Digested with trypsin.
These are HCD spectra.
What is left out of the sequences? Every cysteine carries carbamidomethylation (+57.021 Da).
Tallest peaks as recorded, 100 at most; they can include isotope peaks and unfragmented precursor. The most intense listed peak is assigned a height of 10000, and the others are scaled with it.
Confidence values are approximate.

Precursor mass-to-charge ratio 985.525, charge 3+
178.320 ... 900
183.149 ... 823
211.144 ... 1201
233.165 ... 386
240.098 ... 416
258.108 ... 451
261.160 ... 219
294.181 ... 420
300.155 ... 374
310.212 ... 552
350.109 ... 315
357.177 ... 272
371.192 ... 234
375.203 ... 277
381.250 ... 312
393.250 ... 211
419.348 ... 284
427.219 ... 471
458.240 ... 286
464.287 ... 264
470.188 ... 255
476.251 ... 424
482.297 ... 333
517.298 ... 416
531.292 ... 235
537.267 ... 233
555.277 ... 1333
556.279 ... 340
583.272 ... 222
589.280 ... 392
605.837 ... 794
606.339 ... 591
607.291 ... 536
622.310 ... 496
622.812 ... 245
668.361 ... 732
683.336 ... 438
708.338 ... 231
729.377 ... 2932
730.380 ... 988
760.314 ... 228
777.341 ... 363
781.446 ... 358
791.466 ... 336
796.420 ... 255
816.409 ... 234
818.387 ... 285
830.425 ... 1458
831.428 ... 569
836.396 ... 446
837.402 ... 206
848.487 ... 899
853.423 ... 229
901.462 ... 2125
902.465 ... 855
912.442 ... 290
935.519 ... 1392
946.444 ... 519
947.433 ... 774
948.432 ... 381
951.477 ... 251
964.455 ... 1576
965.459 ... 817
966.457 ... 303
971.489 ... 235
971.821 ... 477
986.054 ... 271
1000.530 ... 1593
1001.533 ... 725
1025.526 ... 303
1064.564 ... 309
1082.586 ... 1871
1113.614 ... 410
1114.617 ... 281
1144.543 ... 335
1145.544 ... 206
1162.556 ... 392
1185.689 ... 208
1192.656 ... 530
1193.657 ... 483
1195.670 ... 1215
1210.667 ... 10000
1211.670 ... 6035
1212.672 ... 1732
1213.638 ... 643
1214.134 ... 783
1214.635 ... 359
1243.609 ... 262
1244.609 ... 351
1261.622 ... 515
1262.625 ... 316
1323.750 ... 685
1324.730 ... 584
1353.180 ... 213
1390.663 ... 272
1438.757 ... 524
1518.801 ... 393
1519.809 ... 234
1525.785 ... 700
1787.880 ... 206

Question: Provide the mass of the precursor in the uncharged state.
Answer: Computed: 2953.553 Da. Method: (m/z − 1.00728) × 3.

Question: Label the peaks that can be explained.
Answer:
y4: 517.298
y6 +PD: 729.377
y7 +T: 830.425
y8 +A: 901.462
y9 +V: 1000.530
y10 +L: 1113.614
y11 +P: 1210.667
y11²⁺: 605.837
y12 +I: 1323.750
b2 +FI: 261.160
b3 +N: 375.203
b4 +T: 476.251
b5 +M: 607.291
b6 +T: 708.338
b7 +Q: 836.396
b8 +Q: 964.455
b10 +PT: 1162.556
b11 +V: 1261.622
b12 +E: 1390.663
y11-H2O: 1192.656
b4-H2O: 458.240
b5-H2O: 589.280
b7-H2O: 818.387
b8-H2O: 946.444
b8-NH3: 947.433
b10-H2O: 1144.543
b11-H2O: 1243.609
b11-NH3: 1244.609
a2: 233.165
int(IP-CO): 183.149
int(IP): 211.144
int(EQ-H2O): 240.098
int(EQ): 258.108
int(PLV): 310.212
int(VEQ): 357.177
int(EQL): 371.192
int(PLVA): 381.250
int(PTVE): 427.219
int(PDQE): 470.188
int(PLVAT): 482.297
int(PTVEQ): 555.277
int(PDQEL): 583.272
int(PTVEQL): 668.361
int(PTVEQ)+i: 556.279
y11²⁺+i: 606.339
y6+i: 730.380
y7+i: 831.428
b7+i: 837.402
y8+i: 902.465
b8-NH3+i: 948.432
b8+i: 965.459
b8+2i: 966.457
y9+i: 1001.533
y10+i: 1114.617
b10-H2O+i: 1145.544
y11-H2O+i: 1193.657
y11+i: 1211.670
y11+2i: 1212.672
b11+i: 1262.625

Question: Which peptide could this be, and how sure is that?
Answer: FINTMTQQPTVEQLIPLVATPDQELK (confidence 0.99)
Likely interfering peptide: AIDFSNELFSGPTSLVFK [z=2] - y2 294.181, b3 300.155, y3 393.250, b7 777.341, y7 791.466, y8 848.487, y9 935.519, y10 1082.586, y11 1195.670, y13 1438.757, y14 1525.785, y16 1787.880